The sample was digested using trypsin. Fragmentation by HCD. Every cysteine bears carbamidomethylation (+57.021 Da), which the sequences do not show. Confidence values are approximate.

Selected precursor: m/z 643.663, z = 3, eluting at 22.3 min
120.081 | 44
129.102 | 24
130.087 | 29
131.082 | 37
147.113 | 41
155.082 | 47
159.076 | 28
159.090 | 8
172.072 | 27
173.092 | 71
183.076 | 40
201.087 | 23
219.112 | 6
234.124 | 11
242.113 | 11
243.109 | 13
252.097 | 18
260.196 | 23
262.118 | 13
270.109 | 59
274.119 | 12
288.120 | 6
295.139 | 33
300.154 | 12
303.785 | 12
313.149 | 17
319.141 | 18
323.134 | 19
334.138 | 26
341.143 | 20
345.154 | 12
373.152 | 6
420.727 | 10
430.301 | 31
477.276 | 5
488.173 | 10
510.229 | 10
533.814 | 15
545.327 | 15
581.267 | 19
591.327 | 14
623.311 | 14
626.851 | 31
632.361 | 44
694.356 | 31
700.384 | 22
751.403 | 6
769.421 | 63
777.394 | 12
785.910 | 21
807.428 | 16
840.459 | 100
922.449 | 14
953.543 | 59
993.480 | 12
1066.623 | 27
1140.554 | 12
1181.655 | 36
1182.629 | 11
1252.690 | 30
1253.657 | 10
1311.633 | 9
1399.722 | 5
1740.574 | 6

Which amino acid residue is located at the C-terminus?
Lysine [K].

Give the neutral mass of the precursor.
1927.967 Da, obtained as 3 × (m/z − 1.00728).

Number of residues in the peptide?
The peptide has 19 residues.

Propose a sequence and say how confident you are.
EASAGNFADLLAHSDGLIK (confident)

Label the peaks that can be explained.
y1 = 147.113, y2 = 260.196, y4 = 430.301, y5 = 545.327, y6 = 632.361, y7 = 769.421, y8 = 840.459, y8^2 = 420.727, y9 = 953.543, y9^2 = 477.276, y10 = 1066.623, y10^2 = 533.814, y11 = 1181.655, y11^2 = 591.327, y12 = 1252.690, y12^2 = 626.851, y13^2 = 700.384, y15^2 = 785.910, b2 = 201.087, b3 = 288.120, y1-H2O = 129.102, y1-NH3 = 130.087, y7-H2O = 751.403, y15-NH3^2 = 777.394, b2-H2O = 183.076, b3-H2O = 270.109, b4-H2O = 341.143, a2 = 173.092, internal AS-CO = 131.082, internal AS = 159.076, internal GN = 172.072, internal FA = 219.112, internal NF-CO = 234.124, internal AGN = 243.109, internal NF = 262.118, internal ADL = 300.154, internal GNF = 319.141, internal FAD = 334.138, imm F = 120.081

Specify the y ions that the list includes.
y1, y2, y4, y5, y6, y7, y8, y9, y10, y11, y12, y13 and y15.